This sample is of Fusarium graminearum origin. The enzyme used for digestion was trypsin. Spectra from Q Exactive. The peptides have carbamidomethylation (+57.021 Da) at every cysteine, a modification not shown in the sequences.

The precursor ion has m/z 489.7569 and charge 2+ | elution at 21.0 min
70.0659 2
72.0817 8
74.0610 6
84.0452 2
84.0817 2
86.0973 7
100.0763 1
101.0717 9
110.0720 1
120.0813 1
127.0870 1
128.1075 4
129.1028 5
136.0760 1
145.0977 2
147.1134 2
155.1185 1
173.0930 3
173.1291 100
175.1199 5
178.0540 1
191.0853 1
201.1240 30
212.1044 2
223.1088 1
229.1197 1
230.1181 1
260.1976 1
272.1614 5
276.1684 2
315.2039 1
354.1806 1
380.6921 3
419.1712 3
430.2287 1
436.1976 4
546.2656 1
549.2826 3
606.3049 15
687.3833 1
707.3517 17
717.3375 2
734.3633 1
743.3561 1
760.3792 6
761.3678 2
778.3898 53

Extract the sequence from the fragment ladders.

The precursor, m/z 489.7569 with charge state 2+, has neutral mass 977.499 Da.

Starting from water plus a proton (19.018), the y series reads from the C-terminus:
y1 175.1199: +156.1021 = R
y2 276.1684: +101.0485 = T
y3 436.1976: +160.0292 = C(+57.02)
y4 549.2826: +113.0850 = L/I
y5 606.3049: +57.0223 = G
y6 707.3517: +101.0468 = T
y7 778.3898: +71.0381 = A
MH+ - last y ion: 200.12 = a gap that could be L/I + S, or T + V

Reading from the N-terminal end, the b series starts at a proton (1.007):
b2 201.1240: +200.1167 = a gap that could be L/I + S, or T + V
b3 272.1614: +71.0374 = A
b5 430.2287: +158.0673 = a gap that could be A + S, or G + T

These singly charged ions give only part of the sequence: (200.1167 Da)ATGLCTR. Each L may be isoleucine.

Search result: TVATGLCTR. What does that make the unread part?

- TV: calculated 200.116, observed 200.1167
The peptide's calculated mass is 977.496 Da.

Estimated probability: 0.99
Fragment matches:
| m/z | ion |
|---|---|
| 175.1199 | y1 +R |
| 276.1684 | y2 +T |
| 436.1976 | y3 +C |
| 549.2826 | y4 +L |
| 606.3049 | y5 +G |
| 707.3517 | y6 +T |
| 354.1806 | y6^2 |
| 778.3898 | y7 +A |
| 201.1240 | b2 +TV |
| 272.1614 | b3 +A |
| 430.2287 | b5 +TG |
| 419.1712 | y3-17 |
| 760.3792 | y7-18 |
| 761.3678 | y7-17 |
| 380.6921 | y7-18^2 |
| 74.0610 | a1 |
| 173.1291 | a2 |
| 145.0977 | internal AT-28 |
| 173.0930 | internal AT |
| 72.0817 | imm V |
| 86.0973 | imm L/I |